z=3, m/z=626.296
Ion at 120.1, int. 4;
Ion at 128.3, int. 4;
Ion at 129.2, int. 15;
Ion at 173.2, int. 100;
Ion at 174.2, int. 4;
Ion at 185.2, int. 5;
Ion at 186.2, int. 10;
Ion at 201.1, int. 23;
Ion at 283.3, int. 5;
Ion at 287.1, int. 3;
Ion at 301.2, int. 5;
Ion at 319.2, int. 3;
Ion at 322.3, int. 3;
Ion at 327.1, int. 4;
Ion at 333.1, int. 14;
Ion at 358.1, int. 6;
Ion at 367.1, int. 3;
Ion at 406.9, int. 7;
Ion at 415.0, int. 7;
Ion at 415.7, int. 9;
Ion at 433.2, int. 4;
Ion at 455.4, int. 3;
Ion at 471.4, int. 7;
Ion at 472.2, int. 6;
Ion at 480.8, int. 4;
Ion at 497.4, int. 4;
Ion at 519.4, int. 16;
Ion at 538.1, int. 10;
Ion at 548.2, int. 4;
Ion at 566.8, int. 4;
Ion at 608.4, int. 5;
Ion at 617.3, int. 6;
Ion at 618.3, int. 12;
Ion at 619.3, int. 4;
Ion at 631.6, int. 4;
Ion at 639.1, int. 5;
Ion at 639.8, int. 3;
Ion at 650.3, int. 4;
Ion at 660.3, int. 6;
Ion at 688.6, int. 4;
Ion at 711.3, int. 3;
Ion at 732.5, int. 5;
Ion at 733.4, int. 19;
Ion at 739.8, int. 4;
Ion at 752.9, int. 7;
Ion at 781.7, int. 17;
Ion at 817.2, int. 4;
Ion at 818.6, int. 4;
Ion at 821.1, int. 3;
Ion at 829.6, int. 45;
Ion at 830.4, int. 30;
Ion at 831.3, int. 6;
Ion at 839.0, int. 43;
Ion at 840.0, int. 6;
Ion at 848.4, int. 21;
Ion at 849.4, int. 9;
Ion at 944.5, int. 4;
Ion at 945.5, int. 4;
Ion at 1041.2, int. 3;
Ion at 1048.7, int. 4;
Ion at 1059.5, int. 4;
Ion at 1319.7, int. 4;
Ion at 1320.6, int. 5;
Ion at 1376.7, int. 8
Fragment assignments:
333.1 y2 +WK
519.4 y4 +GE
618.3 y5 +V
732.5 y6 +N
829.6 y7 +P
415.7 y7^2
944.5 y8 +D
1059.5 y9 +D
1319.7 y11 +PY
660.3 y11^2
1376.7 y12 +G
752.9 y13^2 +K
781.7 y14^2 +G
839.0 y15^2 +D
201.1 b2 +SL
818.6 b8
129.2 y1-H2O
173.2 a2
619.3 y5 M+1
Likeliest peptide: SLDGKGPYDDPNVGEWK
Certainty: 99%
Other possibilities: none found
Modifications: none | Chemical formula: C83H121N21O29 | Bonds covered: 12 of 16 | Specificity: one end was not made by the enzyme

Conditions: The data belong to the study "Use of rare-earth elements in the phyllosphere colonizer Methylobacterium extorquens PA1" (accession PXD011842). Species of origin: Methylorubrum extorquens PA1. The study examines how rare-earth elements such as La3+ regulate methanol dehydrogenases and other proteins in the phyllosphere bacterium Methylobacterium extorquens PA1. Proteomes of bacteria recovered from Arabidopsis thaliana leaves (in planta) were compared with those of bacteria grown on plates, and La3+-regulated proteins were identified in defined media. Sample conditions: strain: PA1; material: bacterial cells. Digestion of the proteins employed trypsin. Instrument: Orbitrap Fusion (fragmentation by HCD). Fragment m/z values are accurate only to about 0.5.